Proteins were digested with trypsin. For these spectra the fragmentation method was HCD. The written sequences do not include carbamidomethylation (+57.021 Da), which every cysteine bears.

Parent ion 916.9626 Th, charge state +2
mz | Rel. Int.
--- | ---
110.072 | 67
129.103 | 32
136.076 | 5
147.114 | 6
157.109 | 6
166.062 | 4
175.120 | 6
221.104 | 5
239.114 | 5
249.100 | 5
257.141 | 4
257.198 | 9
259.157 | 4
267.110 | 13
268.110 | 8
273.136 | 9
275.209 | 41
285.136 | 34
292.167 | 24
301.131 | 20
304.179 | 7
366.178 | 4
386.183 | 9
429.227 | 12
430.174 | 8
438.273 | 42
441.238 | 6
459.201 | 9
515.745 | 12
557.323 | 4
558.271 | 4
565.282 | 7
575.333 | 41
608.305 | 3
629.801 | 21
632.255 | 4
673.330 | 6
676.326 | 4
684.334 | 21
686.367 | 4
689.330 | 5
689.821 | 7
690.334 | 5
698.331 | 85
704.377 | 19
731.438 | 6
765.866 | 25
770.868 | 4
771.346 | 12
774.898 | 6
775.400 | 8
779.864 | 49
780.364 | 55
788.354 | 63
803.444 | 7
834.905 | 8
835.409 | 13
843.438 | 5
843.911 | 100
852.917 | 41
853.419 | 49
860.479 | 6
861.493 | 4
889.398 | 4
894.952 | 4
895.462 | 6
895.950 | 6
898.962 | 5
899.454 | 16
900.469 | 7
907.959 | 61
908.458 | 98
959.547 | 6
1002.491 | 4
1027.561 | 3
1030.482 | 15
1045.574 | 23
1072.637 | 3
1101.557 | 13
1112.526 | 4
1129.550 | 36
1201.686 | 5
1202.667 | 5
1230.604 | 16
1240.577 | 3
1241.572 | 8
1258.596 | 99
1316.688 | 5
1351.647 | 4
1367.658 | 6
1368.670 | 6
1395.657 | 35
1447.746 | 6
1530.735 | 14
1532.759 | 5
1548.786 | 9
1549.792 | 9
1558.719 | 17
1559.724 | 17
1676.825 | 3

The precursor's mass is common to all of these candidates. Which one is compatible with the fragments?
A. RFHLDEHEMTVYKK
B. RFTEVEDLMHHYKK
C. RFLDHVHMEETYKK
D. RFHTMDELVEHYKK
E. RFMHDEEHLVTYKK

The answer is RFHTMDELVEHYKK, option D. In terms of matched b and y ions, the counts are 11 for A, 14 for B, 10 for C, 24 for D and 10 for E.

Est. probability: 99%
Assigned peaks:
mz,ion
110.072,H immonium
129.103,y1-H2O
136.076,Y immonium
147.114,y1
221.104,int. HT-H2O
239.114,int. HT
249.100,int. EH-H2O
257.141,int. FH-CO
257.198,y2-H2O
267.110,int. EH
273.136,int. HY-CO
275.209,y2
285.136,int. FH
292.167,int. YK
301.131,int. HY
304.179,b2
366.178,int. VEH
386.183,int. FHT
429.227,int. HYK
430.174,int. EHY
438.273,y3
441.238,b3
459.201,b7 2+
515.745,b8 2+
557.323,y4-H2O
558.271,int. EHYK
565.282,b9 2+
575.333,y4
629.801,b10 2+
673.330,b5
686.367,y5-H2O
689.330,b11-H2O 2+
689.821,b11-NH3 2+
698.331,b11 2+
704.377,y5
771.346,b12-NH3 2+
779.864,b12 2+
780.364,b12 2+ isotope
788.354,b6
803.444,y6
834.905,b13-H2O 2+
835.409,b13-H2O 2+ isotope
843.911,b13 2+
907.959,prec-H2O 2+
908.458,prec-NH3 2+
1002.491,a8
1027.561,y8-H2O
1030.482,b8
1045.574,y8
1101.557,a9
1112.526,b9-NH3
1129.550,b9
1230.604,a10
1240.577,b10-H2O
1241.572,b10-NH3
1258.596,b10
1367.658,a11
1368.670,a11 isotope
1395.657,b11
1558.719,b12
1559.724,b12 isotope
1676.825,y13